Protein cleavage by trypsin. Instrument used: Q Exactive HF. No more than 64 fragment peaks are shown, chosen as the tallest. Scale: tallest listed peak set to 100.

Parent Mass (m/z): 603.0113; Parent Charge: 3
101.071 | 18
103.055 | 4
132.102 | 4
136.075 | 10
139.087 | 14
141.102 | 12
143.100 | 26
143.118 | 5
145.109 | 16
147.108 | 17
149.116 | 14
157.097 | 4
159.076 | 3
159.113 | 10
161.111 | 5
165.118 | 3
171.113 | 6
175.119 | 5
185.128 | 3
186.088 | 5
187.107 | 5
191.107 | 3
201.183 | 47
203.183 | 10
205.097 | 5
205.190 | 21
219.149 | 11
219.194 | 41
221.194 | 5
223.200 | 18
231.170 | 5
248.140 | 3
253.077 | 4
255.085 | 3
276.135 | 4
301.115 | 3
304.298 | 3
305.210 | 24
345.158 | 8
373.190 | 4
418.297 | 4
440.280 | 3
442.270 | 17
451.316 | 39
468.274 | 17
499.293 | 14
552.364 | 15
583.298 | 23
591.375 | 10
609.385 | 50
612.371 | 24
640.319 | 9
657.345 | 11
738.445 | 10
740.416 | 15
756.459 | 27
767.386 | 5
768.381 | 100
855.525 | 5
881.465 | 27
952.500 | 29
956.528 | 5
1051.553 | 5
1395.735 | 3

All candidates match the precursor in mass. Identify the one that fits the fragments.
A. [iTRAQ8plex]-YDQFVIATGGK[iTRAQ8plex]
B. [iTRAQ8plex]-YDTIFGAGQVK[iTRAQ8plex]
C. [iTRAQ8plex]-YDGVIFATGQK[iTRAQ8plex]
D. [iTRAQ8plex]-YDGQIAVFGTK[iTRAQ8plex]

Final answer: D, [iTRAQ8plex]-YDGQIAVFGTK[iTRAQ8plex].

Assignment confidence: 99%
What each peak is: 768.381: b4; 609.385: y3; 451.316: y1; 952.500: b6; 756.459: y4; 881.465: b5; 305.210: whole tag; 583.298: b2; 101.071: imm Q; 468.274: b1; 552.364: y2; 738.445: y4-H2O; 591.375: y3-H2O; 136.075: imm Y; 640.319: b3; 171.113: int AV; 143.118: int AV-CO; 855.525: y5; 186.088: int GQ; 205.097: int FG; 440.280: a1; 301.115: int DGQ; 159.076: int GT; 185.128: int IA